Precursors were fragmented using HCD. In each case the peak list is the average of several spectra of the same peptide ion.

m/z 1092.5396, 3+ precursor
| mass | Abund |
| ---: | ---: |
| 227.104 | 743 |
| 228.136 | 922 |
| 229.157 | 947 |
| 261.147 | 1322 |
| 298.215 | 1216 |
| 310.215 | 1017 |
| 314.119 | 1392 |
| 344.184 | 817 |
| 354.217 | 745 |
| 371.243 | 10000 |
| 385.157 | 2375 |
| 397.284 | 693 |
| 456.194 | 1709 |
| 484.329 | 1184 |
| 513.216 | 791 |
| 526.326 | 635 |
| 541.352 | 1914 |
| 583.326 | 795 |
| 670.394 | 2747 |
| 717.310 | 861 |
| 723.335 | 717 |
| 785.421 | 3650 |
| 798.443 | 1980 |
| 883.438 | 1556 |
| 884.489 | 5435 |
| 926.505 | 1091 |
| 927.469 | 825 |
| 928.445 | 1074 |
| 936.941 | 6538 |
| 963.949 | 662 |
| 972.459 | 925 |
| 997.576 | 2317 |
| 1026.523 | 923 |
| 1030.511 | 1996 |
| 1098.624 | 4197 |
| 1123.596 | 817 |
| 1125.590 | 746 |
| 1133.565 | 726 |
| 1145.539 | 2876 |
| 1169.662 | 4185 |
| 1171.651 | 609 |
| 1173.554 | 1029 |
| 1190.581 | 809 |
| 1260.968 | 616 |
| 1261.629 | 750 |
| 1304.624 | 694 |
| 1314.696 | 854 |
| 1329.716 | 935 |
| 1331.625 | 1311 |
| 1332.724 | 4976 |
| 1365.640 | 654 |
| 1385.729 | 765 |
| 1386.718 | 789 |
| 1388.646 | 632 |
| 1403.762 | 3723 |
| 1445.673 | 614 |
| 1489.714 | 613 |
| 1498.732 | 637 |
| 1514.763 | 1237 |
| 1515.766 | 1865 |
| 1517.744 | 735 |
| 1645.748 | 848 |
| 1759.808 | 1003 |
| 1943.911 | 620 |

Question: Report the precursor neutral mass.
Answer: 3274.597 Da, found by subtracting 1.00728 from the m/z and multiplying the difference by 3.

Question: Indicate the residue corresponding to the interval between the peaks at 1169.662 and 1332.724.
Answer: The residue mass of tyrosine (Y) is 163.063, which matches the gap of 163.062.

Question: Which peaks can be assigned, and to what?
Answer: y3 at 371.243; b18^2 at 936.941; y8 at 884.489; y12 at 1332.724; y10 at 1098.624; y11 at 1169.662; y13 at 1403.762; y7 at 785.421; b11 at 1145.539; y6 at 670.394; b4 at 385.157; y9 at 997.576; b10 at 1030.511; y5 at 541.352; b5 at 456.194; b9 at 883.438; b3 at 314.119; b12 at 1331.625; y4 at 484.329; internal-IPV at 310.215; b19^2 at 972.459; internal-NL at 228.136; b16 at 1645.748; b6 at 513.216; y3-NH3 at 354.217; b14^2 at 723.335; b19-NH3^2 at 963.949; b13 at 1388.646; b19 at 1943.911; b14 at 1445.673

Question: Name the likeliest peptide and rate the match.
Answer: Q[-17.0265]AMAAGEKLFDWGGAENLAYATLVDEGIPVR 99%

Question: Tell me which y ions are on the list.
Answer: y3, y4, y5, y6, y7, y8, y9, y10, y11, y12 and y13.